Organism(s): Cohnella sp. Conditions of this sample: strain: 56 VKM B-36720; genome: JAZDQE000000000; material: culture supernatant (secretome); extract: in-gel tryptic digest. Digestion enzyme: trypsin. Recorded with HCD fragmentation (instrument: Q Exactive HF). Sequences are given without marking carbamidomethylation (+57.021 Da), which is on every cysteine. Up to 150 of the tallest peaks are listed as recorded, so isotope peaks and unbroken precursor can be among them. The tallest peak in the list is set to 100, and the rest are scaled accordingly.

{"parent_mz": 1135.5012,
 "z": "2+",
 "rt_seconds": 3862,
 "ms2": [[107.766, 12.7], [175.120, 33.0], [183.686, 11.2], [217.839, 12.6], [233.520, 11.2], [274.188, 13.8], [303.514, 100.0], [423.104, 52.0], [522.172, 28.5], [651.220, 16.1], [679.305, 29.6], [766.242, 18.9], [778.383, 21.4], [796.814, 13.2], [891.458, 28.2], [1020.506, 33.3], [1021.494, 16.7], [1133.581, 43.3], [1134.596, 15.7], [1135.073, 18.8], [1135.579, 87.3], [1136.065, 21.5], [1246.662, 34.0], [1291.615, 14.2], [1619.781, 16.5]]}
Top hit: CDM[+15.9949]VEDEELLELVEM[+15.9949]EVR [almost certain]
Calculated monoisotopic mass: 2268.9800 Da | Mass error: +3.5 ppm | Share of listed intensity explained: 52% | Backbone bonds with an ion: 12 of 17 | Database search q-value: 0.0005 | Observed mass: 2268.988 Da | Residues whose order the peaks leave open: C1-M3, E14-E16
Peak identities:
ion	m/z
b3	423.10
y9	1133.58
y10	1246.66
y8	1020.51
y1	175.12
y5	679.31
b4	522.17
y7	891.46
y6	778.38
b6	766.24
y13	1619.78
b5	651.22
y2	274.19